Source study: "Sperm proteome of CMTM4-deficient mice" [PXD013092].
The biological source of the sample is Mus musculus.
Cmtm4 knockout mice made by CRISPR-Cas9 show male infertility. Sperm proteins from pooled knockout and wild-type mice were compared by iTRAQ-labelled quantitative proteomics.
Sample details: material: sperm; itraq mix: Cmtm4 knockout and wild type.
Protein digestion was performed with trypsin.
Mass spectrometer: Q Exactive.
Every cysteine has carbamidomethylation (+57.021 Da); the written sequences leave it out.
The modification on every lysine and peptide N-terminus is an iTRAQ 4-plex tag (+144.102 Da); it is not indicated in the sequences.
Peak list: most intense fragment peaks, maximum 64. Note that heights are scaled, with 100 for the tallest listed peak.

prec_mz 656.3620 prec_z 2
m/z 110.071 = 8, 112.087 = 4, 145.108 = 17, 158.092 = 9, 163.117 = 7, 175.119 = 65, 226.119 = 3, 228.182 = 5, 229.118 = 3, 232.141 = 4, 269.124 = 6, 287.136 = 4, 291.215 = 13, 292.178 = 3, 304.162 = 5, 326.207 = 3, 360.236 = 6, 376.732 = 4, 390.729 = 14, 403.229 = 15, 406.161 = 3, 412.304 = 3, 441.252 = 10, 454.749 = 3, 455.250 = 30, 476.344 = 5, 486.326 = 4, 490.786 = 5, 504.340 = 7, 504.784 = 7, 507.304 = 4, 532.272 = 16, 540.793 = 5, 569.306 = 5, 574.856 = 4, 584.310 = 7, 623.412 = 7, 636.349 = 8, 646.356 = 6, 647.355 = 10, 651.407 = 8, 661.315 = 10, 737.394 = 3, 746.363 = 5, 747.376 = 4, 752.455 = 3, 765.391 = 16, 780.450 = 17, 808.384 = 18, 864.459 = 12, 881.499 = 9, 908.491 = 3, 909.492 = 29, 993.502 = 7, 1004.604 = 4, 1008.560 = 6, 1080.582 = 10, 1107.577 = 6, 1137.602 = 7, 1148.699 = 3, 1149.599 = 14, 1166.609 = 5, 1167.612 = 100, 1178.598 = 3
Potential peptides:
1. SKFEEVER	99%
Elemental formula: C52[13C]6H94N14[15N]2O18
Monoisotopic mass: 1310.7074 Da
Error: +1.6 ppm
Bonds covered: 7 of 7
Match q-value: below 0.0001
Protein's organism: Mus musculus
Residues the ladder does not order: none
Interpreted peaks: 175.119 y(1) | 304.162 y(2) | 403.229 y(3) | 532.272 y(4) | 661.315 y(5) | 808.384 y(6) | 1080.582 y(7) | 540.793 y(7) 2+ | 232.141 b(1) | 504.340 b(2) | 651.407 b(3) | 780.450 b(4) | 390.729 b(4) 2+ | 909.492 b(5) | 455.250 b(5) 2+ | 1008.560 b(6) | 504.784 b(6) 2+ | 1137.602 b(7) | 569.306 b(7) 2+ | 158.092 y(1)-NH3 | 287.136 y(2)-NH3 | 486.326 b(2)-H2O | 476.344 a(2) | 623.412 a(3) | 752.455 a(4) | 881.499 a(5) | 647.355 prec-H2O 2+ | 229.118 int(EV) | 406.161 int(FEE) | 112.087 imm. R-NH3 | 145.108 intact tag